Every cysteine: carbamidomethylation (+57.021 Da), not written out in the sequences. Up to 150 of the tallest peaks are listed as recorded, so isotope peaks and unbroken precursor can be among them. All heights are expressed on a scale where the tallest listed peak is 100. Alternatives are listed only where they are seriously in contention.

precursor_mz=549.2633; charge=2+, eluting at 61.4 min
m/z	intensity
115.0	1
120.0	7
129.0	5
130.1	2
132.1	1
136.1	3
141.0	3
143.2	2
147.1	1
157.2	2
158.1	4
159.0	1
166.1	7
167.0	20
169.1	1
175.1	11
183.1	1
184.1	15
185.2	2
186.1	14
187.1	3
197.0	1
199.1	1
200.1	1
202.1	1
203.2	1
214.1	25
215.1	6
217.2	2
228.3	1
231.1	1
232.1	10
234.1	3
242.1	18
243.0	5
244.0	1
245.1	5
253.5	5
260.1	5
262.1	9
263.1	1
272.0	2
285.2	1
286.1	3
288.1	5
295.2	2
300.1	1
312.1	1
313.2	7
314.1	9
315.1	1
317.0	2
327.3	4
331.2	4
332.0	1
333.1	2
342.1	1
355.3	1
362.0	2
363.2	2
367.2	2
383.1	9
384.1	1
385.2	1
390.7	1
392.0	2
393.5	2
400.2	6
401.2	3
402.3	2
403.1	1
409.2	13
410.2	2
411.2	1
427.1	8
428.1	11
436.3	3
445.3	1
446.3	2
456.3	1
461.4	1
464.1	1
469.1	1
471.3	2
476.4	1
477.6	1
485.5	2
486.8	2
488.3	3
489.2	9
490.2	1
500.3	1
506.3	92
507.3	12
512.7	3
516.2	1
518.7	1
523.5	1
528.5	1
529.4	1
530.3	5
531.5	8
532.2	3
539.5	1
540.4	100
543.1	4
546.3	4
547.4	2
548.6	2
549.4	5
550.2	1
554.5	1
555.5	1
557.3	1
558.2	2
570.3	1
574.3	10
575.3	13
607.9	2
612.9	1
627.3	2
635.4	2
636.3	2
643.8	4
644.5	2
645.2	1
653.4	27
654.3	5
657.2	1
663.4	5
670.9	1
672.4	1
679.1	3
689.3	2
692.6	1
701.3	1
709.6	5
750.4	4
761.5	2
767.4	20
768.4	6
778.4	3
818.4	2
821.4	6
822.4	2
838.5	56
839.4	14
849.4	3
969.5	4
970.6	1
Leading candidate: QMANFPFSR
Match probability: 99%
PTMs: none | Calculated monoisotopic mass: 1096.5124 Da | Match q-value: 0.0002
Annotated peaks: Imm-F (120.0); y1 (175.1); a2 (232.1); b2-H2O (242.1); b2 (260.1); y2 (262.1); b3-H2O (313.2); b3-NH3 (314.1); b3 (331.2); y3 (409.2); y3 M+1 (410.2); b4-H2O (427.1); b4-NH3 (428.1); y4-H2O (488.3); y4-NH3 (489.2); y4-NH3 M+1 (490.2); y4 (506.3); y4 M+1 (507.3); precursor-H2O 2+ (540.4); b5-H2O (574.3); b5-NH3 (575.3); y5-H2O (635.4); y5 (653.4); y5 M+1 (654.3); y6-NH3 (750.4); y6 (767.4); y6 M+1 (768.4); y7-NH3 (821.4); y7-NH3 M+1 (822.4); y7 (838.5); y7 M+1 (839.4); y8 (969.5); y8 M+1 (970.6)

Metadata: Organisms in this study: Rhizobium sp. Leaf68 and Sphingomonas sp. Leaf257. Digest: trypsin. Spectra were recorded on Orbitrap Fusion using HCD fragmentation. Fragment masses are of low resolution, good to about 0.5 m/z.